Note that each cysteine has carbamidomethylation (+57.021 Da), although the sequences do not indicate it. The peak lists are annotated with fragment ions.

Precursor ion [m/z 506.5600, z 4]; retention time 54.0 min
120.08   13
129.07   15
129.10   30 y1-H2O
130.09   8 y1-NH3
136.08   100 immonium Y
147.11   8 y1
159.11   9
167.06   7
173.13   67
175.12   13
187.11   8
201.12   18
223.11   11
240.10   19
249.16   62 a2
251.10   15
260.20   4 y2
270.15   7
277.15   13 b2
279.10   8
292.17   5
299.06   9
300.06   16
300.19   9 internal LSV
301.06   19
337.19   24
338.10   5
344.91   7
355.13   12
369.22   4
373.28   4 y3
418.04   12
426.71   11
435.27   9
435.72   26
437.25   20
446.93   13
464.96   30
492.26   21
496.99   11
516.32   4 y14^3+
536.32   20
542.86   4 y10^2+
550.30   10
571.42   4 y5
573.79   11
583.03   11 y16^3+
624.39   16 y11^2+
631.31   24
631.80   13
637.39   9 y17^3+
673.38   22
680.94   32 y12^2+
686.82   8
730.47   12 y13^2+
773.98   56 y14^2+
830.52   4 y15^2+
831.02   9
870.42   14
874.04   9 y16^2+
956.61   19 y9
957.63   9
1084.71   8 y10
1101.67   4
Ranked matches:
* LYSLSVLYKGEAKVVLLK (prob. 0.90)
Modified residues: none; Molecular formula: C97H163N21O25; Theoretical neutral mass: 2022.2129 Da; Precursor mass error: -1.0 ppm; Cleavages seen: 13 of 17; Organism: Homo sapiens; Measured neutral mass: 2022.211 Da; Stretches of unproven order: G10-K13

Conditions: organism=Homo sapiens. Proteolysis was carried out with trypsin. Fragmentation: HCD.